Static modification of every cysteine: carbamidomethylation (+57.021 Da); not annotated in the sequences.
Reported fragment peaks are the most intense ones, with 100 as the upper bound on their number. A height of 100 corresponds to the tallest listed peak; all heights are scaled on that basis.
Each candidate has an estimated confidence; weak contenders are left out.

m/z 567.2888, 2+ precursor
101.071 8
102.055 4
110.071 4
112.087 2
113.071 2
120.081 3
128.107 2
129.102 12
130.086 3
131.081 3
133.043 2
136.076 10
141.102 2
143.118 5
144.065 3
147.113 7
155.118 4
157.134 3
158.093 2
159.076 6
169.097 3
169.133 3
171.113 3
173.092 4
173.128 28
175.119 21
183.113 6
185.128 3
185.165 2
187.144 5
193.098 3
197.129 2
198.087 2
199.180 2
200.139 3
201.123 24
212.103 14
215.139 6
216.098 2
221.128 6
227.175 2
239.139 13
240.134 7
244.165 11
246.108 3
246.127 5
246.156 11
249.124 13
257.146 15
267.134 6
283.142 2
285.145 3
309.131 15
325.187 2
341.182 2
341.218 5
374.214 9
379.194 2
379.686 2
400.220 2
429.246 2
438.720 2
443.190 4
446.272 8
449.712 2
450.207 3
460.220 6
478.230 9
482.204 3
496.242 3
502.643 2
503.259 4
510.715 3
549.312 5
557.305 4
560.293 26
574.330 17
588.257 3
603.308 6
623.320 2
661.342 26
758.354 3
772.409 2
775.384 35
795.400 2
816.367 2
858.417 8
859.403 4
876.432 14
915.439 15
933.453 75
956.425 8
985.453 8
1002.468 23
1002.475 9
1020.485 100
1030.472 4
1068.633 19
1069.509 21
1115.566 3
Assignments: Q immonium 101.071, R-NH3 immonium 112.087, int(GT-CO) 131.081, y1-NH3 158.093, int(GT) 159.076, a2 173.128, y1 175.119, b2-H2O 183.113, int(TN-H2O) 198.087, b2 201.123, int(TN) 216.098, b3-H2O 240.134, int(SGT) 246.108, y2 246.156, b4-H2O 341.182, y3 374.214, y6-H2O++ 379.194, y6-NH3++ 379.686, y7++ 438.720, y4 560.293, y5 661.342, y6-NH3 758.354, y6 775.384, y7-H2O 858.417, y7-NH3 859.403, y7 876.432, y8-H2O 915.439, y8 933.453, y9-H2O 1002.475, y9 1020.485
Peptide: ISGTNTWQAR (prob. 0.99)
Mods: none | Formula: C48H76N16O16 | Theoretical neutral mass: 1132.5625 Da | Mass error: +0.5 ppm | Matched intensity: 53% | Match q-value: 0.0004

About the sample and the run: Sample: Nicotiana benthamiana. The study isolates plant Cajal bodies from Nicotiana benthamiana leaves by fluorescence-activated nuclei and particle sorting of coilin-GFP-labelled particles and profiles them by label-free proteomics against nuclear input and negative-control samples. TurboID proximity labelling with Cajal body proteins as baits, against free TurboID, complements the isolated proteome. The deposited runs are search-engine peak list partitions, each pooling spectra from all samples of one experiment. Conditions of this sample: material: leaf nuclear fractions and isolated Cajal bodies; extract: fluorescence-activated sorted nuclei and particles, crosslink reversed; method: label-free, Orbitrap Exploris 480, top20 HCD; pooled peak list. The digest was prepared with trypsin. Charge deconvolution was applied to those fragments whose charge was readable.